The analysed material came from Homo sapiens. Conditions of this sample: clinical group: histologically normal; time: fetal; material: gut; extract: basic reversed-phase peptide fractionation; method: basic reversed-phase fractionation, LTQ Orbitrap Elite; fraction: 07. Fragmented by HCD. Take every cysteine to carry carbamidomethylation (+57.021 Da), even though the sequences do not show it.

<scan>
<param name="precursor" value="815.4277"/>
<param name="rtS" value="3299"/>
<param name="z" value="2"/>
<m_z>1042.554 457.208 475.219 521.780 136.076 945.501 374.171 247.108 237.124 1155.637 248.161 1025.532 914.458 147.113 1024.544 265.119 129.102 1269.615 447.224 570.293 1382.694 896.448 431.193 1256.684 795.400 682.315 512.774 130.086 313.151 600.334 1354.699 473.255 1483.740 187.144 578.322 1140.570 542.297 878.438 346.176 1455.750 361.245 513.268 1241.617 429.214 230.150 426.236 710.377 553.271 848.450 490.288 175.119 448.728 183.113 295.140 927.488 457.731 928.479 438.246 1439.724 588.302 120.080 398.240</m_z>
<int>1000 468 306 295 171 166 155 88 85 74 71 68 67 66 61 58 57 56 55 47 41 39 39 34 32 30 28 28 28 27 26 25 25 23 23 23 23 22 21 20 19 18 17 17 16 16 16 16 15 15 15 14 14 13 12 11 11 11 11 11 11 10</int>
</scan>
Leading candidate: [Gln->pyro-Glu]-QVYTLPPSRDELTK
Probability: 0.99
PTMs: cyclisation to pyroglutamate on the N-terminus
Formula: C73H116N18O24
Theoretical neutral mass: 1628.8410 Da
Error: -0.1 ppm
Share of listed intensity explained: 88%
Bonds covered: 10 of 13
Identified fragments:
  129.102 y(1)-H2O
  130.086 y(1)-NH3
  136.076 imm Y
  147.113 y(1)
  183.113 a(2)
  230.150 y(2)-H2O
  237.124 int YT-CO
  247.108 int YT-H2O
  248.161 y(2)
  265.119 int YT
  346.176 a(3)
  361.245 y(3)
  374.171 b(3)
  438.246 int PPSR
  447.224 a(4)
  457.208 b(4)-H2O
  473.255 y(8)^2
  475.219 b(4)
  490.288 y(4)
  512.774 y(9)-H2O^2
  521.780 y(9)^2
  553.271 int PPSRD
  570.293 b(5)-H2O
  578.322 y(10)^2
  588.302 b(5)
  682.315 int PPSRDE
  710.377 y(12)^2
  848.450 y(7)
  927.488 y(8)-H2O
  928.479 y(8)-NH3
  945.501 y(8)
  1024.544 y(9)-H2O
  1042.554 y(9)
  1140.570 b(10)
  1155.637 y(10)
  1241.617 a(11)
  1256.684 y(11)
  1269.615 b(11)
  1354.699 a(12)
  1382.694 b(12)
  1455.750 a(13)
  1483.740 b(13)